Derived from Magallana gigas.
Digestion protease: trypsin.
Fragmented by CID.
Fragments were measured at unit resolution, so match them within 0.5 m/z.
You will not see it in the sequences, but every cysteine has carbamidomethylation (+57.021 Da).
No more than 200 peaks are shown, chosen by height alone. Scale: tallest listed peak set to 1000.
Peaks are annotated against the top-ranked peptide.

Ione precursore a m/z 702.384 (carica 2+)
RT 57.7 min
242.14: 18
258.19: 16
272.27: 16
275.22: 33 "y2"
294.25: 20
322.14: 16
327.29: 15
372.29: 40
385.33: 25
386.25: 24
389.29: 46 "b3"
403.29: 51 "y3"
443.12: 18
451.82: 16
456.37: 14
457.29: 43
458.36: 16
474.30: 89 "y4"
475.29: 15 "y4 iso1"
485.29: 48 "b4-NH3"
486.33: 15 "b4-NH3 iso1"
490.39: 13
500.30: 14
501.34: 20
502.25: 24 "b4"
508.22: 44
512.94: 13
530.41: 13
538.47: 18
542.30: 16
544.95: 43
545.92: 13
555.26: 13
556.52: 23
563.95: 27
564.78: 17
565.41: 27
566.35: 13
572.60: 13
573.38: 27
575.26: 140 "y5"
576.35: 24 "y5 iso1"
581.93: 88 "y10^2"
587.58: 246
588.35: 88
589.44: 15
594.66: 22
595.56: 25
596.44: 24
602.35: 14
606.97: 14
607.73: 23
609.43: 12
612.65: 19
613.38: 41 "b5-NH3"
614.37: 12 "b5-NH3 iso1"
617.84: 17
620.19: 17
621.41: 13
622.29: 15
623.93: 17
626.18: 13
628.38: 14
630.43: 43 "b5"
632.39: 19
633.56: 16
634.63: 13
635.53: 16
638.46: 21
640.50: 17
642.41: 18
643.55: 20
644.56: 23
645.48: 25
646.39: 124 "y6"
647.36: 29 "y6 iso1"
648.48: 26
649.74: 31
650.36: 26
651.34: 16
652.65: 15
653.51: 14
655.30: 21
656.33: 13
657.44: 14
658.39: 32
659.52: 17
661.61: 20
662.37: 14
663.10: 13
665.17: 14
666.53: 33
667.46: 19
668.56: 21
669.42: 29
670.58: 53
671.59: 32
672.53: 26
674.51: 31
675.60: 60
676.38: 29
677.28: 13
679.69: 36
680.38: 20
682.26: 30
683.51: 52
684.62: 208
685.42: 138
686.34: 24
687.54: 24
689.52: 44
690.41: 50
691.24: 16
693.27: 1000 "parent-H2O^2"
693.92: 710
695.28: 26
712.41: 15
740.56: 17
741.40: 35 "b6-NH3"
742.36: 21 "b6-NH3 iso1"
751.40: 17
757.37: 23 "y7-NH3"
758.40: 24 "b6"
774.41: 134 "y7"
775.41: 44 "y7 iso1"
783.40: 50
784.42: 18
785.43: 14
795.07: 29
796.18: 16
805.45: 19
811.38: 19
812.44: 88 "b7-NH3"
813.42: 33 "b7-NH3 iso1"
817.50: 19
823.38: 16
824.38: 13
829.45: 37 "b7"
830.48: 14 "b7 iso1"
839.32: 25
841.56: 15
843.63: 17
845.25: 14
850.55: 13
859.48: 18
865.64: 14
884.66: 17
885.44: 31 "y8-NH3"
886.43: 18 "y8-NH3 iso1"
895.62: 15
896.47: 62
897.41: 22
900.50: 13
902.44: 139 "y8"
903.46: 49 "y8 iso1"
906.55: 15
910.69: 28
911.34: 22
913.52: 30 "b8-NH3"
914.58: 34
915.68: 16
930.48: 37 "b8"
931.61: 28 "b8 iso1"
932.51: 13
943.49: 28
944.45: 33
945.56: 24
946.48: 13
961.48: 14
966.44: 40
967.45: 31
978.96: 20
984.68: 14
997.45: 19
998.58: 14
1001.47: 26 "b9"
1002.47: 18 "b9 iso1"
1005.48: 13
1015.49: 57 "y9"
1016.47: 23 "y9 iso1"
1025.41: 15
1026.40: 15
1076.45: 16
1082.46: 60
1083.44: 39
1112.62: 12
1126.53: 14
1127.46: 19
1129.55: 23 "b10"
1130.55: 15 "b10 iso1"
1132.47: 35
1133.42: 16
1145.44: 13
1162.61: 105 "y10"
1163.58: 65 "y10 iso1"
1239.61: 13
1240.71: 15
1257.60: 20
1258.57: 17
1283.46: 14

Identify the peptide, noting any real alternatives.
QIFLQQATAQQK (99%)